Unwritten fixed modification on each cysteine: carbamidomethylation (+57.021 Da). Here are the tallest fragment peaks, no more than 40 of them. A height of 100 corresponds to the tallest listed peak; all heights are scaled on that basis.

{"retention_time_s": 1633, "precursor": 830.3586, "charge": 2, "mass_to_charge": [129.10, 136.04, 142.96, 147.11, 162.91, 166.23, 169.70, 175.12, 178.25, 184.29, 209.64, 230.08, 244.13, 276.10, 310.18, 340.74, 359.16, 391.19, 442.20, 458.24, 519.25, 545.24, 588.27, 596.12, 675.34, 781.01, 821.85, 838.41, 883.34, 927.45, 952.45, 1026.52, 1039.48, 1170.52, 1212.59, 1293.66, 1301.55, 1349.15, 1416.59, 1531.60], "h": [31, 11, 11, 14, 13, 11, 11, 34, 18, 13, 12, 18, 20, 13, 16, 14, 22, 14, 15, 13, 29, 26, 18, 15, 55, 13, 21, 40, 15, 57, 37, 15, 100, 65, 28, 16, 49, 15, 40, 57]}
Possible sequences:
- KDDMMSNYGVQSER (99%)
Modified residues: none; Theoretical neutral mass: 1658.7029 Da; Cleavages seen: 11 of 13; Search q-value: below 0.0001; Taxon: Prevotella intermedia
Peak assignments:
ion	m/z
y1	175.12
y3	391.19
y4	519.25
y6	675.34
y7	838.41
y8	952.45
y9	1039.48
y10	1170.52
y11	1301.55
y12	1416.59
y13	1531.60
b2	244.13
b3	359.16
prec-NH3^2	821.85

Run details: Sample source (organism): Prevotella intermedia ATCC 25611 = DSM 20706. Recorded for this sample: strain: ATCC 25611. The protease here was trypsin. MS used: Orbitrap Fusion Lumos.